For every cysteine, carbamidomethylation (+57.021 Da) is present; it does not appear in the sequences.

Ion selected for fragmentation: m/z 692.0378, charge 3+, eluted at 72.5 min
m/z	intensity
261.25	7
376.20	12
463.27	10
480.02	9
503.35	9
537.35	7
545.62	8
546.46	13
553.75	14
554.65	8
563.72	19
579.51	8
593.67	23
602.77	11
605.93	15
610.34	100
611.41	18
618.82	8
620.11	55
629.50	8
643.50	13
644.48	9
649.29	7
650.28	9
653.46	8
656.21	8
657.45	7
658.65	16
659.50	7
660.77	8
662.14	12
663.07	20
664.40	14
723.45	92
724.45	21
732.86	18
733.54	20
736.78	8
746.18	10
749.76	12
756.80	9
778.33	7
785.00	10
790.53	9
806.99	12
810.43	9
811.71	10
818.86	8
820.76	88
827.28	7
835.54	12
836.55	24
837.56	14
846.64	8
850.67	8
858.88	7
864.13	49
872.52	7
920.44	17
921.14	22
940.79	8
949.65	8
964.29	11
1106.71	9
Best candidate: FSLSPAGHSLQILLFSN[Deamidated]GGK
Estimated confidence: fairly high, 95%
PTMs: deamidation on N17 | Calculated monoisotopic mass: 2073.0895 Da | Precursor error: +1.0 ppm | Matched intensity: 54% | Backbone bonds with an ion: 12 of 19 | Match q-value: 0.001 | Precursor neutral mass: 2073.092 Da
Ion assignments:
261.25	7	y3
376.20	12	y4
463.27	10	y5
480.02	9	?
503.35	9	?
537.35	7	?
545.62	8	?
546.46	13	?
553.75	14	?
554.65	8	?
563.72	19	b11++
579.51	8	?
593.67	23	?
602.77	11	?
605.93	15	?
610.34	100	y6
611.41	18	y6 iso1
618.82	8	?
620.11	55	b12++
629.50	8	?
643.50	13	?
644.48	9	?
649.29	7	?
650.28	9	?
653.46	8	?
656.21	8	?
657.45	7	?
658.65	16	?
659.50	7	?
660.77	8	?
662.14	12	?
663.07	20	?
664.40	14	?
723.45	92	y7
724.45	21	y7 iso1
732.86	18	b14++
733.54	20	?
736.78	8	y14++
746.18	10	?
749.76	12	?
756.80	9	?
778.33	7	?
785.00	10	?
790.53	9	?
806.99	12	?
810.43	9	?
811.71	10	?
818.86	8	?
820.76	88	y16++
827.28	7	?
835.54	12	?
836.55	24	y8
837.56	14	y8 iso1
846.64	8	?
850.67	8	?
858.88	7	?
864.13	49	y17++
872.52	7	?
920.44	17	y18++
921.14	22	?
940.79	8	?
949.65	8	y9
964.29	11	y19++
1106.71	9	?

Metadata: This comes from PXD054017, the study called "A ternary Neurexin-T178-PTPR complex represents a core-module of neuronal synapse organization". The study's record names Mus musculus and Rattus norvegicus. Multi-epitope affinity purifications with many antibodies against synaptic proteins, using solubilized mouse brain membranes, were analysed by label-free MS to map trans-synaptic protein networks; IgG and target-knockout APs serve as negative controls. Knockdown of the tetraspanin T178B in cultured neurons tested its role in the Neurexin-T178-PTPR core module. Sample details: material: brain membrane fraction; treatment: affinity purification with anti-NXPH1; method: Orbitrap Elite, CID top10. Proteins were subjected to digestion with trypsin. Acquired with CID fragmentation. Fragment m/z values are accurate only to about 0.5.